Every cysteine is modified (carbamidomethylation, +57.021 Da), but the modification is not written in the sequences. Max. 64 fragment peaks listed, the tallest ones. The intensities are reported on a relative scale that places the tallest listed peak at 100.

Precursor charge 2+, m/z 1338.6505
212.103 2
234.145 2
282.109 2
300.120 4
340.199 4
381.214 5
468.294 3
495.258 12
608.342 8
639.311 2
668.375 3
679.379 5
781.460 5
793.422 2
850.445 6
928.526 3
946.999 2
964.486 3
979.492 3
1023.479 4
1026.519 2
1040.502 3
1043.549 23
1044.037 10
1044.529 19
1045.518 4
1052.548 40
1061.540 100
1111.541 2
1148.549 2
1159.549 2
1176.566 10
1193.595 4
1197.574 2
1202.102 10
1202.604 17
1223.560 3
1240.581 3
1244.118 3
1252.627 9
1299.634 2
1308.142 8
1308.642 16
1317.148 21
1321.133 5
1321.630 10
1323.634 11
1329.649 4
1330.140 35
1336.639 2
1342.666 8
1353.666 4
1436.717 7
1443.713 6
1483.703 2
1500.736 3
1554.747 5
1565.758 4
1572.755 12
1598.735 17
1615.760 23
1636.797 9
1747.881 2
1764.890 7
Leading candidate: (+42.01)-ETPSDPN(+0.98)KKAEIFDPNGNALNFSK
Confidence: secure, 99%
Mods: acetylation on the N-terminus and deamidation on N7
Formula: C117H178N30O42
Bond coverage: 17 of 23
Neutral mass: 2675.286 Da
Stretches of unproven order: E1-T2, P3-N7, S23-K24
Explained peaks: 234.145 is y2; 381.214 is y3; 495.258 is y4; 608.342 is y5; 679.379 is y6; 793.422 is y7; 850.445 is y8; 964.486 is y9; 1061.540 is y10; 1176.566 is y11; 1323.634 is y12; 1436.717 is y13; 1565.758 is y14; 1636.797 is y15; 1764.890 is y16; 946.999 is y17^2; 1202.604 is y22^2; 1040.502 is b9; 1111.541 is b10; 1240.581 is b11; 1353.666 is b12; 1500.736 is b13; 1615.760 is b14; 1148.549 is b21^2; 1159.549 is y11-NH3; 1747.881 is y16-NH3; 1044.037 is y19-H2O^2; 1193.595 is y22-H2O^2; 1244.118 is y23-H2O^2; 1023.479 is b9-NH3; 1223.560 is b11-NH3; 1336.639 is b12-NH3; 1483.703 is b13-NH3; 1598.735 is b14-NH3; 1329.649 is precursor-H2O^2; 1330.140 is precursor-NH3^2; 212.103 is internal-PN; 282.109 is internal-PSD-H2O; 300.120 is internal-PSD; 1044.529 is y19-H2O^2 isotope

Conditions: Species sampled: Borreliella burgdorferi. Experimental condition: run type: fraction series; strain: B31-5A4; extract: total proteome, high pH reversed-phase fractionation; fraction: fraction 13.